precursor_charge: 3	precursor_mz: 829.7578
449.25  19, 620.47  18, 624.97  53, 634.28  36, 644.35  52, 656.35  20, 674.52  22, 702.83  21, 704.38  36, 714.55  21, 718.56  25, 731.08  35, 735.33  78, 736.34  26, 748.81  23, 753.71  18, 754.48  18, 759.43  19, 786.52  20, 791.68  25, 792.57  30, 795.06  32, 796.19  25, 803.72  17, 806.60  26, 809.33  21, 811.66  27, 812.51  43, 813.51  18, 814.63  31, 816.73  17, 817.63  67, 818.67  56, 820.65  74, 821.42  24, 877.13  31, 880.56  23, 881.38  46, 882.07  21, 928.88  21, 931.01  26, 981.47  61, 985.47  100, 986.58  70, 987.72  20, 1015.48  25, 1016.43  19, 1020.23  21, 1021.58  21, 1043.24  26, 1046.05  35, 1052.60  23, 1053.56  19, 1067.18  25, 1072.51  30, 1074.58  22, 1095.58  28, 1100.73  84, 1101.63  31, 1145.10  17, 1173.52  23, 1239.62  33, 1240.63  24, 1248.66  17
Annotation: 735.33 (y6); 981.47 (y8); 624.97 (y11 2+); 881.38 (b8-H2O); 634.28 (y5); 1239.62 (b11); 795.06 (y14 2+); 877.13 (b16 2+); 736.34 (y6 13C); 1067.18 (y19 2+); 718.56 (b13 2+); 1240.63 (b11 13C); 1052.60 (y9); 880.56 (y16 2+); 674.52 (y12 2+); 1020.23 (b19 2+); 1053.56 (y9 13C); 449.25 (y3); 620.47 (b11 2+); 1248.66 (y11)
Shortlist: {"LLQDEEGNLKVPVAFVTNAC(cam)NR": "90%"}
PTMs: carbamidomethylation on C20 | Calculated mass: 2486.2588 Da | Error: -2.9 ppm | Intensity explained: 31% | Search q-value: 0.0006 | Precursor neutral mass: 2486.252 Da

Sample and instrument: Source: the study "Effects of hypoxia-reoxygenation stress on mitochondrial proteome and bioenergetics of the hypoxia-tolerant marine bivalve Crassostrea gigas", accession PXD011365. The sample originates from Magallana gigas. Experimental condition: material: gill mitochondria; extract: phosphoprotein-enriched mitochondrial proteins. The proteins had been digested by trypsin. The fragment scans are low resolution (about ±0.5 m/z).